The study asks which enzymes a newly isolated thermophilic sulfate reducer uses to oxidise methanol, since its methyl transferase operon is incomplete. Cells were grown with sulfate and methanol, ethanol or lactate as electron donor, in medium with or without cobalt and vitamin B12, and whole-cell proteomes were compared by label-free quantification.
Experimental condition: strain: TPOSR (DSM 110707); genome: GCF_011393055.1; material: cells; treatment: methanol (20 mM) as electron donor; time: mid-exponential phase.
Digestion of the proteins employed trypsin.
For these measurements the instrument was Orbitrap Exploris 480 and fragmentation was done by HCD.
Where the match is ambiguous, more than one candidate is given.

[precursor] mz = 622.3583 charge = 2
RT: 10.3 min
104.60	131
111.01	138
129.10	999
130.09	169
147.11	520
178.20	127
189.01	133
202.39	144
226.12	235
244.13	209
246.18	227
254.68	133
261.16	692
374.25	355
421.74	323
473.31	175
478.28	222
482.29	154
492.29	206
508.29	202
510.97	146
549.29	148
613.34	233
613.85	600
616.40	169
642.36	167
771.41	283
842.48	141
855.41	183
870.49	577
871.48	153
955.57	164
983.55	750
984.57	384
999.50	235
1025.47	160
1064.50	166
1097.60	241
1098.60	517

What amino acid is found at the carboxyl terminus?
Lysine (K).

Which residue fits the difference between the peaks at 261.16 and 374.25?
For a gap of 113.09, the match is leucine or isoleucine (L/I), with residue mass 113.08.

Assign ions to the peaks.
* 147.11 = y1
* 261.16 = y2
* 374.25 = y3
* 473.31 = y4
* 642.36 = b5
* 771.41 = b6
* 870.49 = b7
* 983.55 = b8
* 492.29 = b8 2+
* 1097.60 = b9
* 549.29 = b9 2+
* 129.10 = y1-H2O
* 130.09 = y1-NH3
* 244.13 = y2-NH3
* 842.48 = a7
* 955.57 = a8
* 613.34 = precursor-H2O 2+
* 613.85 = precursor-NH3 2+

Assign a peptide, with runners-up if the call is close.
#1 REKVEEVLNK (0.98)

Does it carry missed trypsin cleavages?
2, on the C-terminal side of R1 and K3.

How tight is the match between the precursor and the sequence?
The error is +7.1 ppm relative to the theoretical m/z of 622.3539.